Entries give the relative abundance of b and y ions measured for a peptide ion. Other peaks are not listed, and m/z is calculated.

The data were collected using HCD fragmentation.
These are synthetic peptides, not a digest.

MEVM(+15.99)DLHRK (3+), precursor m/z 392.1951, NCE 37
147.113;90 = y1
220.640;270 = y3++
261.090;190 = b2
277.182;400 = y4++
303.214;440 = y2
334.696;120 = y5++
360.159;30 = b3
408.213;180 = y6++
440.273;999 = y3
457.747;40 = y7++
522.269;70 = y8++
553.357;749 = y4
668.384;569 = y5
815.419;100 = y6

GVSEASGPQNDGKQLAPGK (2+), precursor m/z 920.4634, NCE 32
147.113;90 = y1
157.097;40 = b2
204.134;160 = y2
244.129;60 = b3
301.187;999 = y3
372.224;230 = y4
373.172;40 = b4
444.209;30 = b5
485.308;40 = y5
588.262;10 = b7
626.836;90 = y12++
655.347;50 = y13++
698.863;70 = y14++
734.381;70 = y15++
741.462;20 = y7
798.483;100 = y8
798.902;20 = y16++
842.418;60 = y17++
913.510;50 = y9
927.417;10 = b10
1027.553;60 = y10
1042.444;10 = b11
1155.612;10 = y11
1227.560;20 = b13
1252.664;130 = y12
1309.686;160 = y13
1355.619;30 = b14
1396.718;150 = y14
1468.703;60 = b15
1539.740;140 = b16

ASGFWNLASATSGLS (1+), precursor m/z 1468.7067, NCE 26
622.304;90 = y7
663.289;120 = b6
693.341;130 = y8
776.373;859 = b7
806.425;140 = y9
847.410;999 = b8
920.468;190 = y10
934.442;400 = b9
1005.479;440 = b10
1106.526;420 = b11
1193.559;190 = b12
1250.580;200 = b13
1363.664;400 = b14

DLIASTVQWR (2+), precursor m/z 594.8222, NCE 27
175.119;50 = y1
229.118;500 = b2
342.202;300 = b3
361.198;70 = y2
413.239;100 = b4
480.767;40 = y8++
489.257;120 = y3
588.325;140 = y4
689.373;190 = y5
776.405;589 = y6
847.442;999 = y7
960.526;190 = y8